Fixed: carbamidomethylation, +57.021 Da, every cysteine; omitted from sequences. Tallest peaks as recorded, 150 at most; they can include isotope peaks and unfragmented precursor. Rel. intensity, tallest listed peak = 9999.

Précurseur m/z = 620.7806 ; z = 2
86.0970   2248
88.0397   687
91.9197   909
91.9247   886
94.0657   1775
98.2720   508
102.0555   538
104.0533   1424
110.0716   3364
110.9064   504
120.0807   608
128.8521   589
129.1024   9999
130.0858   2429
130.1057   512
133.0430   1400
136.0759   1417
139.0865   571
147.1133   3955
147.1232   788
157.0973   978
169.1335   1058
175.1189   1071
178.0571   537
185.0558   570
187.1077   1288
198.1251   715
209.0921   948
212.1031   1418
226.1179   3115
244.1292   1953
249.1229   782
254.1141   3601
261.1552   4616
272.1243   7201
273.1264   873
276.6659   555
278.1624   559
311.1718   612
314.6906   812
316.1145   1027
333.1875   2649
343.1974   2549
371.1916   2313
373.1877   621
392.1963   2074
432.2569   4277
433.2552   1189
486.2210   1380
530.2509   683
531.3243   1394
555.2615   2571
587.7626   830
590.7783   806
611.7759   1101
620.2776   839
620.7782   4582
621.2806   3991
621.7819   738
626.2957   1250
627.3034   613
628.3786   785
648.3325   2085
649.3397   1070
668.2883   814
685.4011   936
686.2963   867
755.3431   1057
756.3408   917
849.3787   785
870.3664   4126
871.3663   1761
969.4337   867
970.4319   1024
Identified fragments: 129.1024 [a1], 272.1243 [b2], 261.1552 [y2], 620.7782 [precursor^2], 870.3664 [y7], 621.2806 [precursor^2 iso1], 147.1133 [y1], 254.1141 [b2-18], 555.2615 [y4], 343.1974 [a3], 130.0858 [y1-17], 371.1916 [b3], 392.1963 [y3], 244.1292 [a2], 871.3663 [y7 iso1], 104.0533 [imm M], 136.0759 [imm Y], 486.2210 [b4], 626.2957 [y5], 611.7759 [precursor-18^2], 755.3431 [y6], 316.1145 [internal DEA], 970.4319 [y8 iso1], 157.0973 [b1], 756.3408 [y6 iso1], 273.1264 [b2 iso1], 686.2963 [b6], 969.4337 [y8], 668.2883 [b6-18], 621.7819 [precursor^2 iso2], 88.0397 [imm D], 627.3034 [y5 iso1], 102.0555 [imm E], 130.1057 [a1 iso1]
Plausible peptides:
#1 (fo)-KDVDEAYMNK [0.90]
Molecular formula: C52H81N13O20S
Monoisotopic mass: 1239.5442 Da
Precursor error: +2.0 ppm
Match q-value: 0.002
Organism: Homo sapiens
Measured neutral mass: 1239.547 Da

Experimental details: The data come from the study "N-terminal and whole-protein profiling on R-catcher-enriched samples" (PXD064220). The sample under study is from Homo sapiens. R-catcher pull-down; lysis in guanidine with TCEP and chloroacetamide; tryptic digestion; high-pH RPLC fractionation concatenated to 12 fractions; nano-LC C18 50 cm, Q Exactive, data-dependent MS/MS. Recorded for this sample: material: cell line lysate, R-catcher-enriched proteins; treatment: R-catcher pull-down (N-terminal arginylation binder); extract: whole-protein tryptic digest, high-pH RPLC fractionated; fraction: high-pH fraction 04. Enzyme: trypsin. Which instrument and fragmentation? Q Exactive and HCD.